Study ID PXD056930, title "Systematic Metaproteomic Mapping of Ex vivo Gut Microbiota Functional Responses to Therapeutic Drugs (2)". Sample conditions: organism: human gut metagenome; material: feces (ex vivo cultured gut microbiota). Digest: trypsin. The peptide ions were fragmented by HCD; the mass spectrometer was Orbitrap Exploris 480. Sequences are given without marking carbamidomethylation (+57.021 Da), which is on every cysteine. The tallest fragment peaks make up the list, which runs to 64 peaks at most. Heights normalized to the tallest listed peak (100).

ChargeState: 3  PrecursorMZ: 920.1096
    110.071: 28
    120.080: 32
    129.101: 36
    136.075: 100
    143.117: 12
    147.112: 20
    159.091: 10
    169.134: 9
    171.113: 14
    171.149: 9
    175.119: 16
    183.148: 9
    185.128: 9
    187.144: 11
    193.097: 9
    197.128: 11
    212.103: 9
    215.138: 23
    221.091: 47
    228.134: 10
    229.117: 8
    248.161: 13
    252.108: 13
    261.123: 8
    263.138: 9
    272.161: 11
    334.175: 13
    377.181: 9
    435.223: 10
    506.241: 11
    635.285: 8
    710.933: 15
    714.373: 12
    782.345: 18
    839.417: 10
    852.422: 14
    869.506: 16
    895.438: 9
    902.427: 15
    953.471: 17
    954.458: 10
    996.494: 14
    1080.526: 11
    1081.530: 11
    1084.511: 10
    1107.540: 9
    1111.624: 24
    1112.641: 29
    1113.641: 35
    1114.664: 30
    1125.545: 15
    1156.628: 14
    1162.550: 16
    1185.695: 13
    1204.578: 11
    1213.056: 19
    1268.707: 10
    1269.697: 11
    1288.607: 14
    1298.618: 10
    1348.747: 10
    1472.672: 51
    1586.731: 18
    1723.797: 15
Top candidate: YGITGTTEIVHNPSYETLFEEETK
ID confidence: confident, 99%
Modified residues: none | Theoretical neutral mass: 2757.3021 Da | Precursor mass error: +1.8 ppm | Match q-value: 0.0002 | Order taken from the database: Y1-G2, G5-V10, P13-S14
Annotated peaks:
    110.071: 28 (H immonium)
    120.080: 32 (F immonium)
    129.101: 36 (y1-H2O)
    136.075: 100 (Y immonium)
    143.117: 12 (internal GI-CO)
    147.112: 20 (y1)
    159.091: 10 (?)
    169.134: 9 (?)
    171.113: 14 (internal GI)
    171.149: 9 (?)
    175.119: 16 (?)
    183.148: 9 (?)
    185.128: 9 (?)
    187.144: 11 (internal IT-CO)
    193.097: 9 (a2)
    197.128: 11 (internal IT-H2O)
    212.103: 9 (internal NP)
    215.138: 23 (internal IT)
    221.091: 47 (b2)
    228.134: 10 (?)
    229.117: 8 (?)
    248.161: 13 (y2)
    252.108: 13 (internal HN)
    261.123: 8 (?)
    263.138: 9 (?)
    272.161: 11 (internal GIT)
    334.175: 13 (b3)
    377.181: 9 (?)
    435.223: 10 (b4)
    506.241: 11 (y4)
    635.285: 8 (y5)
    710.933: 15 (?)
    714.373: 12 (?)
    782.345: 18 (y6)
    839.417: 10 (?)
    852.422: 14 (?)
    869.506: 16 (?)
    895.438: 9 (y7)
    902.427: 15 (?)
    953.471: 17 (?)
    954.458: 10 (?)
    996.494: 14 (y8)
    1080.526: 11 (?)
    1081.530: 11 (?)
    1084.511: 10 (?)
    1107.540: 9 (y9-H2O)
    1111.624: 24 (?)
    1112.641: 29 (?)
    1113.641: 35 (?)
    1114.664: 30 (?)
    1125.545: 15 (y9)
    1156.628: 14 (?)
    1162.550: 16 (y20 2+)
    1185.695: 13 (?)
    1204.578: 11 (y21-NH3 2+)
    1213.056: 19 (y21 2+)
    1268.707: 10 (?)
    1269.697: 11 (?)
    1288.607: 14 (y10)
    1298.618: 10 (?)
    1348.747: 10 (?)
    1472.672: 51 (y12)
    1586.731: 18 (y13)
    1723.797: 15 (y14)